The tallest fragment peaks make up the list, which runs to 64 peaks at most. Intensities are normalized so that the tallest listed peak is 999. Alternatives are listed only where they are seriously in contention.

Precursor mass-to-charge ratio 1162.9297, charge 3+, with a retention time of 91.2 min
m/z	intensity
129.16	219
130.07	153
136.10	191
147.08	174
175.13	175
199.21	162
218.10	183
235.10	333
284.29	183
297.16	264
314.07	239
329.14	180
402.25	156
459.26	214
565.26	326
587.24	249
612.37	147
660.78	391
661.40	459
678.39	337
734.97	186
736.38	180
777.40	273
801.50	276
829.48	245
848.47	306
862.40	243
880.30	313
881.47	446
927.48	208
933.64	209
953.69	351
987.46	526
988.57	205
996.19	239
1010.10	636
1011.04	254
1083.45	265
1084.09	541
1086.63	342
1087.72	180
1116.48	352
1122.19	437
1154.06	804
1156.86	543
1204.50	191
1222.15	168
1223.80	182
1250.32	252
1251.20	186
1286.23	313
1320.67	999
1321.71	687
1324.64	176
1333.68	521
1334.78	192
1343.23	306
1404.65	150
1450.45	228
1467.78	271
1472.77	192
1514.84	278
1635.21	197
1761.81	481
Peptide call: KLFDRYYGEVAEEGTFLFPHVADTLGALQAK picked at isotope +1, 0.75 / something else, 0.25
Peaks accounted for:
129.16	219	y1-H2O
130.07	153	?
136.10	191	imm. Y
147.08	174	y1
175.13	175	?
199.21	162	?
218.10	183	y2
235.10	333	?
284.29	183	?
297.16	264	?
314.07	239	?
329.14	180	y3-NH3
402.25	156	?
459.26	214	y4
565.26	326	?
587.24	249	y6 or b15^3+
612.37	147	y12^2+
660.78	391	?
661.40	459	?
678.39	337	?
734.97	186	?
736.38	180	b12^2+
777.40	273	?
801.50	276	y8
829.48	245	b14^2+
848.47	306	?
862.40	243	?
880.30	313	b15^2+
881.47	446	?
927.48	208	?
933.64	209	?
953.69	351	b16^2+
987.46	526	y10
988.57	205	y10 M+1
996.19	239	?
1010.10	636	b17^2+ or b27^3+
1011.04	254	?
1083.45	265	b18^2+
1084.09	541	?
1086.63	342	y11
1087.72	180	y11 M+1
1116.48	352	?
1122.19	437	?
1154.06	804	?
1156.86	543	prec-H2O^3+
1204.50	191	?
1222.15	168	y23^2+
1223.80	182	y12
1250.32	252	b21^2+
1251.20	186	?
1286.23	313	?
1320.67	999	y13
1321.71	687	y13 M+1
1324.64	176	b11-H2O
1333.68	521	?
1334.78	192	?
1343.23	306	b23^2+
1404.65	150	?
1450.45	228	b25^2+
1467.78	271	y14
1472.77	192	?
1514.84	278	?
1635.21	197	b29^2+
1761.81	481	?

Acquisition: Cleavage enzyme: trypsin. Spectra from Orbitrap Fusion, fragmentation method HCD. The fragment scans are low resolution (about ±0.5 m/z).